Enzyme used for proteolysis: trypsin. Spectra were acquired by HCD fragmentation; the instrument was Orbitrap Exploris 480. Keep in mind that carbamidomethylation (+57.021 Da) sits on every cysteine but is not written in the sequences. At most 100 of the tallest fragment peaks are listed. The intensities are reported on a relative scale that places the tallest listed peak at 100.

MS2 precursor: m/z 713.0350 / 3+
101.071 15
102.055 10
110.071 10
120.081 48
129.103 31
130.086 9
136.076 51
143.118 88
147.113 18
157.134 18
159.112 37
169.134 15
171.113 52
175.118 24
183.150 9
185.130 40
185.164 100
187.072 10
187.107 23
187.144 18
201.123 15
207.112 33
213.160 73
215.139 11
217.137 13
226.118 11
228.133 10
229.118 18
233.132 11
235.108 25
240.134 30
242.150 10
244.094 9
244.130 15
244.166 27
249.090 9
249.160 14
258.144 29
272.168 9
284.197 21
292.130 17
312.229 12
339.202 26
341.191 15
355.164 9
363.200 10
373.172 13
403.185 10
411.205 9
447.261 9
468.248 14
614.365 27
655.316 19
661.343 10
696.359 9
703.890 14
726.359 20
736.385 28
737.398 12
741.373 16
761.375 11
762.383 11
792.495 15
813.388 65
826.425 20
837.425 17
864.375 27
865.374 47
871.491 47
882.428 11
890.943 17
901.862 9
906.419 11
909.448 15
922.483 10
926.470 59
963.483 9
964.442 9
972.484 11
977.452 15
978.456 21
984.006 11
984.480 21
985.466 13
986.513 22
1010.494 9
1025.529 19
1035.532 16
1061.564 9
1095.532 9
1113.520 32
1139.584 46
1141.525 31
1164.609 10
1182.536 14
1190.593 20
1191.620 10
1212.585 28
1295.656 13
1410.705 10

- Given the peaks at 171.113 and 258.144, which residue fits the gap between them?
  The gap is 87.031, which matches serine (S), residue mass 87.032.

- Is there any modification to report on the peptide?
  No, nothing to report.

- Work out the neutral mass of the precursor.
  Take the m/z, subtract 1.00728, multiply what remains by 3, and you get 2136.083 Da.

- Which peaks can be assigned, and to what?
  147.113 y1; 341.191 y3; 655.316 y6; 726.359 y7; 813.388 y8; 926.470 y9; 1025.529 y10; 1139.584 y11; 1295.656 y13; 1410.705 y14; 741.373 y15++; 826.425 y17++; 890.943 y18++; 984.006 y20++; 171.113 b2; 258.144 b3; 129.103 y1-H2O; 130.086 y1-NH3; 187.107 y2-NH3; 355.164 y7-NH3++; 909.448 y9-NH3; 882.428 y18-NH3++; 240.134 b3-H2O; 339.202 b4-H2O; 468.248 b5-H2O; 1095.532 b12-NH3; 143.118 a2; 242.150 int(GIA); 244.094 int(ADG); 373.172 int(SVEG); 102.055 Imm-E; 110.071 Imm-H

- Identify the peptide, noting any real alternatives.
  GISVEGIADGVNVLSAANEHGK (0.99)

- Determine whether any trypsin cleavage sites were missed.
  Count: 0.

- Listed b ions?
  b2 and b3.

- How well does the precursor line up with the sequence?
  Calculated m/z 713.0343 implies an error of +1.0 ppm.